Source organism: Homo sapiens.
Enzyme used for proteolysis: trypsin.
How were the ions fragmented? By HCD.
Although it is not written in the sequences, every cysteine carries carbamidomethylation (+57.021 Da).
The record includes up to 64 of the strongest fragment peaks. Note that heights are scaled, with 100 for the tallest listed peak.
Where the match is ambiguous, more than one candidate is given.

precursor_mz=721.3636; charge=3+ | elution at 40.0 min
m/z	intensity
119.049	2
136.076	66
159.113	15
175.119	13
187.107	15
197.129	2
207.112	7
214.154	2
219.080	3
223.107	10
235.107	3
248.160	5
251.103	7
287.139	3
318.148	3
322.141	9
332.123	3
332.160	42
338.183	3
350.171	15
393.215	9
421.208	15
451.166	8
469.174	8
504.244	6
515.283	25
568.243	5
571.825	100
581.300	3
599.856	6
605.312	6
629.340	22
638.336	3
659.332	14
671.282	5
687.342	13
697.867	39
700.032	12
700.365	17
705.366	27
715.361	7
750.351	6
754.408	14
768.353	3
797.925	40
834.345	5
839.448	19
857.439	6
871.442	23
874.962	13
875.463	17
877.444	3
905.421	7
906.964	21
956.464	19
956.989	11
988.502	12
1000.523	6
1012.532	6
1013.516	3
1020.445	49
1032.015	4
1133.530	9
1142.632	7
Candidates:
#1 VSYAM(+15.99)SLHDLPARPTAFNR: near certain, 99%
Modifications: oxidation on M5; Calculated monoisotopic mass: 2161.0739 Da; From protein: Transmembrane and coiled-coil domains protein 2 (TMCC2, O75069); Protein positions: 132-150; Protein's organism: Homo sapiens; Measured neutral mass: 2161.069 Da; Order not fixed by the main ion series: P11-R13, P14-N18
Annotation:
571.83  y10(2+)
136.08  imm. Y
1020.45  b9
332.16  b3-18
797.93  y14(2+)
697.87  y12(2+)
705.37  y6
515.28  y9(2+)
871.44  y15(2+)
629.34  y11(2+)
906.96  y16(2+)
839.45  y15-64(2+)
700.37  prec-64(3+) isotope
875.46  y16-64(2+) isotope
350.17  b3
187.11  b2
421.21  b4
159.11  a2
754.41  y13(2+)
659.33  y17(3+)
874.96  y16-64(2+)
175.12  y1
700.03  prec-64(3+)
223.11  int(SY-28)
393.22  a4
322.14  int(SYA)
1133.53  b10
469.17  int(SYAM(+15.99))
1142.63  y10
905.42  b8
207.11  int(YA-28)
715.36  prec-18(3+)
251.10  int(SY)
504.24  b5-64
750.35  b7-18
1012.53  y9-17
568.24  b5
1032.02  y18(2+)
338.18  int(SLH)
768.35  b7
219.08  int(AM(+15.99))
235.11  int(YA)